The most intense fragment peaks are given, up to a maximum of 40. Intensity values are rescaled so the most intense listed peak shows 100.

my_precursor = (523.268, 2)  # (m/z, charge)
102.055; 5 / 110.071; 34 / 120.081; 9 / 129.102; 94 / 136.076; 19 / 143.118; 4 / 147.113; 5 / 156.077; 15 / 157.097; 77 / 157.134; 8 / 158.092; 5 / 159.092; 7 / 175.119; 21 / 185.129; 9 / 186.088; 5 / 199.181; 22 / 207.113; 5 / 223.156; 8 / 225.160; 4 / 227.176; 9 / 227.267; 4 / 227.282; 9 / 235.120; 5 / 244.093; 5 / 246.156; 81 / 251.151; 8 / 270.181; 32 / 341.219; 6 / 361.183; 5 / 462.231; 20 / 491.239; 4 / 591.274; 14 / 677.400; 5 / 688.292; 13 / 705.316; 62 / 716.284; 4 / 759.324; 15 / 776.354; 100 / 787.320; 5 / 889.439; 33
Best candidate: [Carbamyl]-LLANETDAR, probability 0.90
Calculated mass: 1044.5200 Da | Backbone bonds with an ion: 8 of 8 | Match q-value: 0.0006
Interpreted peaks: 102.055 imm. E | 129.102 a1 | 157.097 b1 | 157.134 int(LA-CO) | 158.092 y1-NH3 | 175.119 y1 | 185.129 int(LA) | 186.088 int(AN) | 244.093 int(NE) | 246.156 y2 | 270.181 b2 | 341.219 b3 | 361.183 y3 | 462.231 y4 | 591.274 y5 | 688.292 y6-NH3 | 705.316 y6 | 759.324 y7-NH3 | 776.354 y7 | 889.439 y8

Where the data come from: Protein digestion was performed with trypsin. Fragmented by HCD.